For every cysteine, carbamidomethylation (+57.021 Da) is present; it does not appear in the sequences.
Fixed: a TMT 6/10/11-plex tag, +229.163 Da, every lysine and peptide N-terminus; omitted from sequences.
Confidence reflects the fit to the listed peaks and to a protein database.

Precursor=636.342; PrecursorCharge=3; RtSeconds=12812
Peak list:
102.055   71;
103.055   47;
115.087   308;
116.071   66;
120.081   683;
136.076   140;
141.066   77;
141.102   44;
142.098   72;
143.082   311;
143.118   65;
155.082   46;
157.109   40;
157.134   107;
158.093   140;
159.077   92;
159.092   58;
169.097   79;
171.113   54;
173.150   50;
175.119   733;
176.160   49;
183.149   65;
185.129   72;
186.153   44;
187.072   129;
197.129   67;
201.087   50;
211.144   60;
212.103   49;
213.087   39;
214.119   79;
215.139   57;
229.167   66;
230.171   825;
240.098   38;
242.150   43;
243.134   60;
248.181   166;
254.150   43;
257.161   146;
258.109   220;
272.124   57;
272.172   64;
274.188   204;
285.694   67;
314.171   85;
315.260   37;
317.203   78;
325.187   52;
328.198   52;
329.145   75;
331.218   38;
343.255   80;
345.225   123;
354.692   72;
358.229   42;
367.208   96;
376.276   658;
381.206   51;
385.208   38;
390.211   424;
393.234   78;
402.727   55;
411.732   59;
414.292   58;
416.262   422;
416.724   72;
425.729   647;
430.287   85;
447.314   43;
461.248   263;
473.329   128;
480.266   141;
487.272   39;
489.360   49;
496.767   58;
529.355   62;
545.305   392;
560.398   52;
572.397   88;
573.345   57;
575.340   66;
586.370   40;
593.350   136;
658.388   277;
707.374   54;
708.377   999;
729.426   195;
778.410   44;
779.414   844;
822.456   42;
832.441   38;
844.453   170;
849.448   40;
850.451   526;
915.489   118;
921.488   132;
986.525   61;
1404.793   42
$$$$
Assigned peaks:
* 175.119 = y1
* 274.188 = y2
* 345.225 = y3
* 416.262 = y4
* 545.305 = y5
* 658.388 = y6
* 729.426 = y7
* 844.453 = y8
* 915.489 = y9
* 986.525 = y10
* 393.234 = b1
* 480.266 = b2
* 593.350 = b3
* 708.377 = b4
* 779.414 = b5
* 850.451 = b6
* 921.488 = b7
* 157.109 = y1-18
* 158.093 = y1-17
* 257.161 = y2-17
* 328.198 = y3-17
* 575.340 = b3-18
* 832.441 = b6-18
* 822.456 = a6
* 115.087 = int. AA-28
* 143.082 = int. AA
* 143.118 = int. AV-28
* 157.134 = int. AI-28
* 159.077 = int. DA-28
* 171.113 = int. AV
* 185.129 = int. AI
* 187.072 = int. DA
* 201.087 = int. EA
* 214.119 = int. AAA
* 215.139 = int. IE-28
* 242.150 = int. AAV
* 243.134 = int. IE
* 258.109 = int. DAA
* 272.124 = int. EAA
* 314.171 = int. AIE
* 329.145 = int. DAAA
* 385.208 = int. AIEA
* 102.055 = immonium E
* 136.076 = immonium Y
* 230.171 = whole tag
Peptide: YSLDAAAAADAIEAAVR (secure)
Calculated monoisotopic mass: 1905.9999 Da; Explained intensity: 61%; Bonds covered: 16 of 16; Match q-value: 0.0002; Precursor neutral mass: 1906.004 Da

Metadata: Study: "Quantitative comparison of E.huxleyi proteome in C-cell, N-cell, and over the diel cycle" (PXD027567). The biological source of the sample is Emiliania huxleyi. The proteins underwent trypsin digestion. Which instrument and fragmentation? Q Exactive HF and HCD.